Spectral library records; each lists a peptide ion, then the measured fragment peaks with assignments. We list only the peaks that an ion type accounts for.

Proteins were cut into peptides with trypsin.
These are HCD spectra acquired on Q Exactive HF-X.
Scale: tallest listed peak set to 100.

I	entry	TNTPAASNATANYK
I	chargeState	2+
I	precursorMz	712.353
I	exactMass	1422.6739
MZ & norm. int. & ion \\
1208.598 & 10 & y12 \\
1107.557 & 99 & y11 \\
1090.531 & 8 & y11-NH3 \\
1010.498 & 21 & y10 \\
939.462 & 29 & y9 \\
868.430 & 34 & y8 \\
781.394 & 7 & y7 \\
703.348 & 16 & precursor-H2O^2 \\
604.810 & 21 & y12^2 \\
596.308 & 31 & y5 \\
595.801 & 27 & y12-H2O^2 \\
554.284 & 78 & y11^2 \\
495.265 & 6 & y4 \\
317.151 & 33 & b3 \\
289.155 & 8 & a3 \\
273.124 & 6 & internal-ASN \\
240.138 & 8 & internal-PAA \\
216.101 & 100 & b2 \\
188.106 & 8 & a2 \\
169.099 & 8 & internal-PA \\
147.115 & 12 & y1 \\
141.104 & 7 & internal-PA-CO \\
129.104 & 9 & y1-H2O \\
Assignment confidence: 99%